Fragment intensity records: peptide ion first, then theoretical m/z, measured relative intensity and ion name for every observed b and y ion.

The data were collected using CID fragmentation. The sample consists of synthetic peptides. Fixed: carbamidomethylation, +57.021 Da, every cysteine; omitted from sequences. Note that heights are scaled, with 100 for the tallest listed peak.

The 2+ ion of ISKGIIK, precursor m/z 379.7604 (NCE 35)
147.113 19 = y1
201.123 22 = b2
215.655 7 = y4 2+
260.197 6 = y2
279.702 18 = y5 2+
306.708 8 = b6 2+
323.218 34 = y6 2+
329.218 5 = b3
373.281 18 = y3
386.240 2 = b4
430.302 39 = y4
499.324 11 = b5
558.397 81 = y5
612.408 42 = b6
645.429 100 = y6

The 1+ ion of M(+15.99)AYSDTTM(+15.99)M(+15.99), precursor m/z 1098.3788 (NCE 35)
313.089 4 = y2
382.143 15 = b3
414.136 36 = y3
515.184 40 = y4
584.202 18 = b5
630.211 23 = y5
685.250 28 = b6
717.243 100 = y6
786.297 40 = b7
880.306 74 = y7
933.333 64 = b8
951.343 10 = y8

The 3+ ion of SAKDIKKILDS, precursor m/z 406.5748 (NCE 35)
159.076 8 = b2
201.603 3 = b4 2+
221.077 16 = y2
287.171 75 = b3
288.174 10 = y5 2+
322.192 5 = b6 2+
334.161 8 = y3
352.221 21 = y6 2+
386.240 8 = b7 2+
402.198 50 = b4
408.763 1 = y7 2+
442.782 8 = b8 2+
447.245 4 = y4
466.277 5 = y8 2+
499.324 28 = b9 2+
515.282 14 = b5
530.324 24 = y9 2+
556.837 53 = b10 2+
565.843 16 = y10 2+
575.340 100 = y5
643.377 2 = b6
703.435 44 = y6

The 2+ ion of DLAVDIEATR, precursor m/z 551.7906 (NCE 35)
175.119 4 = y1
229.118 27 = b2
276.167 8 = y2
300.155 45 = b3
347.204 12 = y3
399.224 39 = b4
402.217 2 = y7 2+
437.735 10 = y8 2+
476.246 25 = y4
494.277 2 = y9 2+
514.251 11 = b5
589.330 15 = y5
627.335 16 = b6
704.357 100 = y6
756.377 11 = b7
803.426 56 = y7
827.415 9 = b8
874.463 58 = y8
928.462 6 = b9

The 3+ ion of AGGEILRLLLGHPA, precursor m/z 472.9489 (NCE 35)
186.087 4 = b3
187.108 11 = y2
247.640 7 = y5 2+
304.182 4 = y6 2+
315.130 9 = b4
324.167 5 = y3
349.203 11 = b7 2+
360.724 4 = y7 2+
381.188 54 = y4
405.745 30 = b8 2+
428.214 30 = b5
438.774 30 = y8 2+
462.287 68 = b9 2+
494.272 100 = y5
495.316 68 = y9 2+
518.829 42 = b10 2+
541.298 5 = b6
547.340 4 = b11 2+
551.858 77 = y10 2+
607.356 16 = y6
615.870 19 = b12 2+
644.890 60 = y12 2+
664.396 4 = b13 2+
673.401 67 = y13 2+
697.399 7 = b7
720.440 7 = y7
810.483 16 = b8
923.567 5 = b9

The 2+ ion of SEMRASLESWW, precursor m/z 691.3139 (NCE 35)
205.097 15 = y1
217.082 2 = b2
391.176 25 = y2
452.713 1 = b8 2+
478.208 23 = y3
496.229 3 = b9 2+
504.223 9 = b4
575.261 44 = b5
583.277 5 = y9 2+
589.269 48 = b10 2+
607.251 20 = y4
647.798 1 = y10 2+
662.293 35 = b6
720.335 7 = y5
775.377 41 = b7
807.367 5 = y6
878.404 5 = y7
904.419 88 = b8
991.451 46 = b9
1034.505 3 = y8
1165.546 5 = y9
1177.531 100 = b10

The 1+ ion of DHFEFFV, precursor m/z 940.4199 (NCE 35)
400.162 6 = b3
529.204 16 = b4
676.273 42 = b5
688.334 5 = y5
823.341 100 = b6
825.393 5 = y6

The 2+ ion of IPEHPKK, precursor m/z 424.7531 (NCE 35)
147.113 5 = y1
211.144 3 = b2
319.685 3 = y5 2+
340.187 5 = b3
351.700 3 = b6 2+
368.211 100 = y6 2+
372.261 10 = y3
477.246 9 = b4
509.319 8 = y4
638.362 10 = y5
702.393 14 = b6
735.415 23 = y6

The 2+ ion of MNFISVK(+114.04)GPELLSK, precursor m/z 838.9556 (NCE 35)
246.091 4 = b2
347.229 7 = y3
372.219 2 = y7 2+
393.159 29 = b3
460.313 7 = y4
467.744 2 = b7 2+
496.255 2 = b8 2+
506.243 7 = b4
542.822 6 = y9 2+
586.338 4 = y10 2+
589.356 5 = y5
593.275 10 = b5
609.303 2 = b10 2+
642.880 6 = y11 2+
686.408 14 = y6
692.344 9 = b6
716.414 20 = y12 2+
722.387 5 = b12 2+
743.430 100 = y7
765.903 7 = b13 2+
773.435 17 = y13 2+
934.482 27 = b7
985.568 54 = y8
991.503 8 = b8
1084.636 28 = y9
1088.556 2 = b9
1171.668 72 = y10
1217.598 3 = b10
1284.752 12 = y11
1330.682 7 = b11
1431.821 3 = y12
1443.766 9 = b12
1530.798 5 = b13

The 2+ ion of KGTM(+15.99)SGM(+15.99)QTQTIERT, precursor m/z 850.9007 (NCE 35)
619.341 4 = y5
747.400 4 = y6
786.853 100 = y14 2+
791.372 8 = b14 2+

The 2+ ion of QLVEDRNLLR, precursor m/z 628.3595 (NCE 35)
242.150 6 = b2
288.203 8 = y2
336.219 100 = y5 2+
341.218 12 = b3
393.733 58 = y6 2+
401.287 6 = y3
458.254 4 = y7 2+
470.261 8 = b4
484.762 6 = b8 2+
507.788 17 = y8 2+
515.330 27 = y4
541.304 8 = b9 2+
564.330 15 = y9 2+
585.288 33 = b5
671.431 81 = y5
741.389 8 = b6
786.458 12 = y6
855.432 6 = b7
968.516 6 = b8
1014.569 8 = y8
1081.600 60 = b9

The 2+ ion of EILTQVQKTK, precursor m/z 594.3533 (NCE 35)
243.134 5 = b2
248.160 4 = y2
356.218 3 = b3
376.255 5 = y3
416.748 8 = y7 2+
457.266 2 = b4
473.290 30 = y8 2+
504.314 8 = y4
529.832 8 = y9 2+
585.324 100 = b5
603.382 11 = y5
684.393 2 = b6
731.441 11 = y6
812.451 2 = b7
832.489 26 = y7
940.546 2 = b8
945.573 15 = y8
1041.594 4 = b9